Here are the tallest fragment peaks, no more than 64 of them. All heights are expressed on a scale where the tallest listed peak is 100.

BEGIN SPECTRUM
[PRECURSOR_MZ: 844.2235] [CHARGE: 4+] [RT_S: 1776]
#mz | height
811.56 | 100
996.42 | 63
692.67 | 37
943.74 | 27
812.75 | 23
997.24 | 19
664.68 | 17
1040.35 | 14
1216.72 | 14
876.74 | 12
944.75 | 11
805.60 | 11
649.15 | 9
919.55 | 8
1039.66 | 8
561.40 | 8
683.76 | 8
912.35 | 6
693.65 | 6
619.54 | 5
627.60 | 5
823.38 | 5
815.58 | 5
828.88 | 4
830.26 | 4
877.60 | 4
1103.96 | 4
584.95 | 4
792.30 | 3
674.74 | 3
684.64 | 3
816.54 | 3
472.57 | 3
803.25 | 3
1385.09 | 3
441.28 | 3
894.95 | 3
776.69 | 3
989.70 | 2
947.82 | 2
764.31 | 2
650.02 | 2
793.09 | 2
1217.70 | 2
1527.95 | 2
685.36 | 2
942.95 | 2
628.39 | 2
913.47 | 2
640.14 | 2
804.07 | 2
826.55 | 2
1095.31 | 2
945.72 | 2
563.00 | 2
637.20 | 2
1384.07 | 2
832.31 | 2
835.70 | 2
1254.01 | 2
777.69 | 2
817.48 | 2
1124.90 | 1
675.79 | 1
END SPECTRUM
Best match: DK(+304.21)APVQPQQSPAAAPGGTDEK(+304.21)PSGK(+304.21) (very strong)
Formula: C128[13C]21H244N34[15N]6O47
Theoretical neutral mass: 3372.8459 Da
Backbone bonds with an ion: 12 of 24
Source protein: 26S proteasome non-ATPase regulatory subunit 2 (PSMD2, Q13200)
Protein's organism: Homo sapiens
Measured neutral mass: 3372.865 Da
Residues the ladder does not order: D1-A3, P4-V5, P7-Q8, A14-G16, G17-D19, E20-K21, P22-K25
Peak labels: [(811.56, "y19³⁺"), (996.42, "y15²⁺"), (692.67, "y4"), (943.74, "b6"), (664.68, "y15³⁺"), (876.74, "y12²⁺"), (944.75, "b6 iso1"), (805.60, "y19-H2O³⁺ or y19-NH3³⁺"), (649.15, "b9²⁺"), (919.55, "y22³⁺"), (1039.66, "y16²⁺"), (912.35, "y13²⁺"), (693.65, "y4 iso1"), (619.54, "b3"), (627.60, "y6²⁺"), (815.58, "b5"), (1103.96, "y17²⁺"), (816.54, "b5 iso1"), (472.57, "b6²⁺"), (803.25, "b13-H2O²⁺"), (776.69, "b12²⁺"), (947.82, "y14²⁺"), (764.31, "y9²⁺")]

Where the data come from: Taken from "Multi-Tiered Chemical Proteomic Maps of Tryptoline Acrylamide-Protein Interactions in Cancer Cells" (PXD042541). The sample derives from Homo sapiens. Sample conditions: strain: Ramos; material: cells. Proteolytic enzyme: trypsin. MS2 fragmentation method: CID. Fragment tolerance: 0.5 m/z.